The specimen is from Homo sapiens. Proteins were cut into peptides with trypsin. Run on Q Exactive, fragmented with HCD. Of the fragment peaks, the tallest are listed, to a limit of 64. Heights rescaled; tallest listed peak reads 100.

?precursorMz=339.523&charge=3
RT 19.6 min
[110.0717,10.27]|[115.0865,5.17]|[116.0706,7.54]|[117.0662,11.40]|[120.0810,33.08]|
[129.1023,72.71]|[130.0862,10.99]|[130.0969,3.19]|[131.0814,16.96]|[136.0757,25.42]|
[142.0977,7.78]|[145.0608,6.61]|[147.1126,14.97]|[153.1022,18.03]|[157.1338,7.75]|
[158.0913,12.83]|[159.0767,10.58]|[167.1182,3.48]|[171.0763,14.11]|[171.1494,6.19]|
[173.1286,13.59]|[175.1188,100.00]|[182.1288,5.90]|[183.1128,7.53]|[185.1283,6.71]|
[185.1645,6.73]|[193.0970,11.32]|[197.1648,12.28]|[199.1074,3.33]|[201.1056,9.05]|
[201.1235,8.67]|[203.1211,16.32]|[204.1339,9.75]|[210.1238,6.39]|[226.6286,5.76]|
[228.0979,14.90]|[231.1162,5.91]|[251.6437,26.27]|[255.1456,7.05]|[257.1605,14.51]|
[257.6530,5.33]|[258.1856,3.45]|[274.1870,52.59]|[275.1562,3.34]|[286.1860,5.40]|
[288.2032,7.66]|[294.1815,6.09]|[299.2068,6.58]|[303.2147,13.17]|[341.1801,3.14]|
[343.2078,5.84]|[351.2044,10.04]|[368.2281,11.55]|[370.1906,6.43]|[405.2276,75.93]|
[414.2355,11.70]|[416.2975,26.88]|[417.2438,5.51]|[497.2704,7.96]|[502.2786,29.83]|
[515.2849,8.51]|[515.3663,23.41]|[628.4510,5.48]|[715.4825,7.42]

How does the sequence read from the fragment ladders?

The precursor is at m/z 339.523, its charge is 3+, and its neutral mass is 1015.547 Da.

The y ions, taken from the C-terminus, build up from water plus a proton (19.018):
y1 175.1188: +156.1010 = R
y2 274.1870: +99.0682 = V
y3 405.2276: +131.0406 = M
y4 502.2786: +97.0510 = P
MH+ exceeds the last y ion by 514.28, corresponding to residues left unassigned

From the N-terminus, the b series, with one proton (1.007) as its origin:
b 299.2068: +298.1995 = residues left unassigned
b 414.2355: +115.0287 = D
b 515.2849: +101.0494 = T

The steps fix (298.1995 Da)DTPMVR, where a mass stands for residues that they leave open.

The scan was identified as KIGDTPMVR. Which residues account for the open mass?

KIG weighs 298.200, for the gap of 298.1995.
Calculated mass 1015.548 Da; observed 1015.547 Da.

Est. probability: 99%
Peak annotations: 175.12 y1 | 405.23 y3 | 274.19 y2 | 502.28 y4 | 251.64 y4 2+ | 203.12 y3 2+ | 257.16 y2-NH3 | 158.09 y1-NH3 | 414.24 b4 | 515.28 b5 | 497.27 b5-H2O | 299.21 b3 | 199.11 b4-NH3 2+
Likely co-fragmented peptide: GSSASLVLKR, 3+, precursor 339.87. Ions: 145.06 b2 | 303.21 y2 | 416.30 y3 | 515.37 y4 | 628.45 y5 | 715.48 y6